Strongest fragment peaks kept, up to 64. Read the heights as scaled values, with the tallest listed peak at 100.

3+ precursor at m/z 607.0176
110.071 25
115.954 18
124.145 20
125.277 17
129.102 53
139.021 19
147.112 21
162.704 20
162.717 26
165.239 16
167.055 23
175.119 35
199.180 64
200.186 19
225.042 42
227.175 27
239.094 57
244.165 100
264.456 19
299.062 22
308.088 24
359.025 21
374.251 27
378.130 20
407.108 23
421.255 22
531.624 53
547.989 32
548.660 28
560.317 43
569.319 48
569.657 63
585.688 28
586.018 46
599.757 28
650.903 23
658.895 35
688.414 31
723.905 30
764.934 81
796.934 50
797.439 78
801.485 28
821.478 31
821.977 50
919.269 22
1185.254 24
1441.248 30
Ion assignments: 175.119 y1 | 374.251 y3 | 560.317 y5 | 688.414 y6 | 801.485 y7 | 658.895 y11 2+ | 796.934 y13 2+ | 531.624 y13 3+ | 569.319 y14 3+ | 227.175 b2 | 764.934 y13-CH4SO 2+ | 199.180 a2 | 110.071 immonium H | 200.186 a2 M+1 | 569.657 y14 3+ M+1 | 797.439 y13 2+ M+1
Rank 1: ILM[Oxidation]EHIHKLKADKAR
Probability correct: 0.99
Next best: -
Elemental formula: C80H139N25O21S
Precursor error: +0.6 ppm
Source protein: Large ribosomal subunit protein eL19 (RPL19, P84098)
Species: Homo sapiens

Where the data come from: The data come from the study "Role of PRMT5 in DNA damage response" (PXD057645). Source species: Homo sapiens. Experimental condition: treatment: untreated. The proteins had been digested by trypsin. Instrument = Orbitrap Exploris 240; fragmentation = HCD.